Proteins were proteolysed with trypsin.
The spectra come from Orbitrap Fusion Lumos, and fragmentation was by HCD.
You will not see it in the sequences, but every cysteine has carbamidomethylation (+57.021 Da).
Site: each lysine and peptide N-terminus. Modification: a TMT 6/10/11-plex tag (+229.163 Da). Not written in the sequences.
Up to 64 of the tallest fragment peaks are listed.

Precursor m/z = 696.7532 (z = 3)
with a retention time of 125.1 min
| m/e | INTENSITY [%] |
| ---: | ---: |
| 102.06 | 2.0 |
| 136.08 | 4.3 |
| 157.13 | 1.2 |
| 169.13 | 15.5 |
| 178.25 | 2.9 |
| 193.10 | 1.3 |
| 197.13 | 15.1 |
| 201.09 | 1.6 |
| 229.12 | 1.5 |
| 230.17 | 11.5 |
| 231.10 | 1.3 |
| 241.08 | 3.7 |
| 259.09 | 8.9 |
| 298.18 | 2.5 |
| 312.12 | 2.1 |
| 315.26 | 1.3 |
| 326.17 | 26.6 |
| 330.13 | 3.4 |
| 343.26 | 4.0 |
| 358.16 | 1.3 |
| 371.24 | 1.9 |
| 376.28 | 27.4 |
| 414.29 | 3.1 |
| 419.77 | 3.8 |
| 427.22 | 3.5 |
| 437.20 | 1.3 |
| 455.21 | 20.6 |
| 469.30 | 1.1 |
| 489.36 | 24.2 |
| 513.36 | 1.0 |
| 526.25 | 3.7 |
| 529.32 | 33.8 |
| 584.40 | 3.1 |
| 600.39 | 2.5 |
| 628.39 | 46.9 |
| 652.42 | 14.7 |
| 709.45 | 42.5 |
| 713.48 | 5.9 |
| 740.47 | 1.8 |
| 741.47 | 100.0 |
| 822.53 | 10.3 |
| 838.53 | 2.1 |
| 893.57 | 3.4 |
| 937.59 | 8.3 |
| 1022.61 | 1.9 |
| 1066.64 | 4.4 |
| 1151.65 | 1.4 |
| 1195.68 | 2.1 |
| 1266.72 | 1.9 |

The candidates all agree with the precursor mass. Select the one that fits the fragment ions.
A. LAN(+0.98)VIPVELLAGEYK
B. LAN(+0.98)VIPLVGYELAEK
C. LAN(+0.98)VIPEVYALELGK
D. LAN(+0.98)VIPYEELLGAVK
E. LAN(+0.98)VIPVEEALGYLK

Choice E (LAN(+0.98)VIPVEEALGYLK). Tally of matched b and y ions: 11 for A, 7 for B, 9 for C, 7 for D and 18 for E.

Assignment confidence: confident
Ion assignments: y1 = 376.28 | y2 = 489.36 | y3 = 652.42 | y4 = 709.45 | y5 = 822.53 | y6 = 893.57 | y7 = 1022.61 | y8 = 1151.65 | b1 = 343.26 | b2 = 414.29 | b3 = 529.32 | b4 = 628.39 | b5 = 741.47 | b6 = 838.53 | b7 = 937.59 | b8 = 1066.64 | b9 = 1195.68 | b10 = 1266.72 | a1 = 315.26 | a4 = 600.39 | a5 = 713.48 | int. PV-CO = 169.13 | int. PV = 197.13 | int. EA = 201.09 | int. VE = 229.12 | int. EE-CO = 231.10 | int. EE-H2O = 241.08 | int. EE = 259.09 | int. EEA-H2O = 312.12 | int. PVE = 326.17 | int. EEA = 330.13 | int. VEE = 358.16 | int. PVEE = 455.21 | int. PVEEA = 526.25 | E immonium = 102.06 | Y immonium = 136.08 | intact tag = 230.17